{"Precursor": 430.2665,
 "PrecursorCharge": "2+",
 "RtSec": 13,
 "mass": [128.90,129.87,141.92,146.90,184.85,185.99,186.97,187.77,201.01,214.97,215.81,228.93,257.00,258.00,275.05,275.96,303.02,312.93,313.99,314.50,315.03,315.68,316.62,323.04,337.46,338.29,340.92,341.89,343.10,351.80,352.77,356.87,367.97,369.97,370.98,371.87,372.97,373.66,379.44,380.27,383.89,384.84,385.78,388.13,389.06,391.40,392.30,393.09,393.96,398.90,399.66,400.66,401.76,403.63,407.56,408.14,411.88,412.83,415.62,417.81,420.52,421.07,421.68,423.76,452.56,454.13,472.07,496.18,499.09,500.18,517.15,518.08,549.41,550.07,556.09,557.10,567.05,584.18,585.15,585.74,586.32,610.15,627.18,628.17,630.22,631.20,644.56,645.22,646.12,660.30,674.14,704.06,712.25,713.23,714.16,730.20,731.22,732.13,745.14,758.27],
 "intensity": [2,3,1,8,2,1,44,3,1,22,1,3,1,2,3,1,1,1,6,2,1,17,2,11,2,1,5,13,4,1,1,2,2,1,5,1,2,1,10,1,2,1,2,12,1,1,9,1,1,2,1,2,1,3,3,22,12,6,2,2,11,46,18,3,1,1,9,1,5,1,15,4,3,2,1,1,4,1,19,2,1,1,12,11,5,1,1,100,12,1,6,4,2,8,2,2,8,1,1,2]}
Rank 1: no reliable match
Precursor neutral mass: 858.518 Da

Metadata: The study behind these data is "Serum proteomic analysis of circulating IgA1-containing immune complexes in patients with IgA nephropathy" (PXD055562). Biological source: Homo sapiens. Enzyme: trypsin. The instrument was LTQ Orbitrap Velos. Low-resolution MS/MS; allow 0.5 m/z on fragment masses.